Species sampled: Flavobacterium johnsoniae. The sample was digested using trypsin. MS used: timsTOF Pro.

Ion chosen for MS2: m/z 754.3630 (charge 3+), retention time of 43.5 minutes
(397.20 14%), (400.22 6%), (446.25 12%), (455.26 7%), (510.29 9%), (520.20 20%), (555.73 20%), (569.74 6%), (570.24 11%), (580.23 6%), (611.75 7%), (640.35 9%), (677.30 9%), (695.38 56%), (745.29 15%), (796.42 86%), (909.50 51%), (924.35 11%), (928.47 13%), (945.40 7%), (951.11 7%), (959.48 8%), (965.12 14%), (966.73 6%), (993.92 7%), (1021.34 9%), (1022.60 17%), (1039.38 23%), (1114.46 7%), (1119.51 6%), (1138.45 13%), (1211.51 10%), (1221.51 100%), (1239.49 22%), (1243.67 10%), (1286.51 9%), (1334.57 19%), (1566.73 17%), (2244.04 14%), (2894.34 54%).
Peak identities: y3+ at 397.20, y4+ at 510.29, y6+ at 695.38, y7+ at 796.42, y8+ at 909.50, y8++ at 455.26, y9+ at 1022.60, b7+ at 924.35, b8+ at 1039.38, b8++ at 520.20, b9+ at 1138.45, b10+ at 1239.49, b13+ at 1566.73, y8-H2O++ at 446.25, b10-H2O+ at 1221.51, b11-H2O+ at 1334.57, internal LTGQ at 400.22
First choice: FM(ox)HFETDDVTLLTGQISYK
Probability correct: 0.99
Modified residues: oxidation on M2; Elemental formula: C102H153N23O33S; Intensity explained: 65%; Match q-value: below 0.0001; Protein match: YaiO beta-barrel domain-containing protein (Fjoh_3923, A5FCY8); Location: 279-297; Species: Flavobacterium johnsoniae; Precursor neutral mass: 2260.067 Da; Order not fixed by the main ion series: F1-D7, G14-Q15, S17-K19